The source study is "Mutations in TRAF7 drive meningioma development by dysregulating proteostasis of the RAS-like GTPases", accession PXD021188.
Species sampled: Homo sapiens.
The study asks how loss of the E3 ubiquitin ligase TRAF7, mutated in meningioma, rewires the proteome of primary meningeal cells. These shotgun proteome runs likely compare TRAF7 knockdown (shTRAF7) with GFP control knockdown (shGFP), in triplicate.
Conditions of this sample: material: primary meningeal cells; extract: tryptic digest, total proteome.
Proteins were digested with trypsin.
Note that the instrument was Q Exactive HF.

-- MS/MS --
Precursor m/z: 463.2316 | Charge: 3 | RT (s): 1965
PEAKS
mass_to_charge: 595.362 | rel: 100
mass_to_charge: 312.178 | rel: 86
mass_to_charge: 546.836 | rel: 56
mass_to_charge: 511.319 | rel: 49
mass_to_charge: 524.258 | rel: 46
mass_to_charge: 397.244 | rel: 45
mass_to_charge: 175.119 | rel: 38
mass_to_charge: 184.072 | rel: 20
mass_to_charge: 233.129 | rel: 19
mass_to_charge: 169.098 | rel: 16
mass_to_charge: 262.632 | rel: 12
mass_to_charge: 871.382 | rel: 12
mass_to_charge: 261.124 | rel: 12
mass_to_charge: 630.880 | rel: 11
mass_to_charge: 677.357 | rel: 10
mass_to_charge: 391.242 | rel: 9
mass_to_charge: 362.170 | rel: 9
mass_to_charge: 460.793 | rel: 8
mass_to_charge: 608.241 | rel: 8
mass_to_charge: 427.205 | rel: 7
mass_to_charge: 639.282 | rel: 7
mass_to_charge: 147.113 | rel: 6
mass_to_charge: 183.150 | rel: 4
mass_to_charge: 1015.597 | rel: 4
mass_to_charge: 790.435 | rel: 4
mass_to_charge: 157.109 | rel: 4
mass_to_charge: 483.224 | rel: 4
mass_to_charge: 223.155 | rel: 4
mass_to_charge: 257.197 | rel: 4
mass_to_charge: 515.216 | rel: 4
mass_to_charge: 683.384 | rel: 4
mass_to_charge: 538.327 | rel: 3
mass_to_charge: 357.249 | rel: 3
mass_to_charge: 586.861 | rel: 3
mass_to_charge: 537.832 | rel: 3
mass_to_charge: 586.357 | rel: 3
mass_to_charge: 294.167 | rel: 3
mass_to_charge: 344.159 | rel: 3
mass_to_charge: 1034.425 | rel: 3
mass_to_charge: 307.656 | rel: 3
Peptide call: KKPYTMDPDHR (0.99)
Chemical formula: C60H94N18O18S; Theoretical neutral mass: 1386.6714 Da; Bond coverage: 6 of 10; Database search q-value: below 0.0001; From protein: AP-3 complex subunit beta-1 (AP3B1, O00203); Position in protein: 288-298; Protein's organism: Homo sapiens; Observed mass: 1386.673 Da; Residues the ladder does not order: P3-M6
Ions assigned:
175.119 → y1
312.178 → y2
427.205 → y3
524.258 → y4
262.632 → y4(2+)
639.282 → y5
257.197 → b2
157.109 → y1-H2O
294.167 → y2-H2O
344.159 → PYT-H2O internal
362.170 → PYT internal
608.241 → PYTMD internal